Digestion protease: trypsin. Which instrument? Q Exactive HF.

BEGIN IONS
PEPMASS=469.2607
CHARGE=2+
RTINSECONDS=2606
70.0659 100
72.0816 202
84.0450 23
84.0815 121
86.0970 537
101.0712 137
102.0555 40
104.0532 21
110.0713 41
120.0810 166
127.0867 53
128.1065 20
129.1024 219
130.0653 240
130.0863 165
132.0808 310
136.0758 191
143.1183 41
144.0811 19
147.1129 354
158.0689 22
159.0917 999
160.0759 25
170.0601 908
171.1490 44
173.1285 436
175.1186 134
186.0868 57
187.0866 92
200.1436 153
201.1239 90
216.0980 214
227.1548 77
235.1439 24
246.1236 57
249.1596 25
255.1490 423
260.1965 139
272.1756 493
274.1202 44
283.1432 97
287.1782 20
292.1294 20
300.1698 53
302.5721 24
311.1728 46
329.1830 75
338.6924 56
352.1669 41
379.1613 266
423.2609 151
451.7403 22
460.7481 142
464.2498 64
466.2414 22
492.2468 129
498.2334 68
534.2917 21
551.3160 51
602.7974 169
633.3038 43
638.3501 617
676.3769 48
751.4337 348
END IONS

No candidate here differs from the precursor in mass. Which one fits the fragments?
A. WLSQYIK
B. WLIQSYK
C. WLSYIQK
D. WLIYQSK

A, peptide WLSQYIK.

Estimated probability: 0.99
Ions assigned:
m/z 147.1129: y1
m/z 260.1965: y2
m/z 423.2609: y3
m/z 551.3160: y4
m/z 638.3501: y5
m/z 751.4337: y6
m/z 300.1698: b2
m/z 129.1024: y1-H2O
m/z 130.0863: y1-NH3
m/z 534.2917: y4-NH3
m/z 498.2334: b4-NH3
m/z 272.1756: a2
m/z 460.7481: p-NH3^2
m/z 173.1285: internal-LS-CO
m/z 201.1239: internal-LS
m/z 216.0980: internal-SQ
m/z 292.1294: internal-QY
m/z 311.1728: internal-LSQ-H2O
m/z 329.1830: internal-LSQ
m/z 379.1613: internal-SQY
m/z 492.2468: internal-LSQY
m/z 84.0450: imm(Q-NH3)
m/z 84.0815: imm(K-NH3)
m/z 86.0970: imm(L/I)
m/z 101.0712: imm(Q)
m/z 136.0758: imm(Y)
m/z 159.0917: imm(W)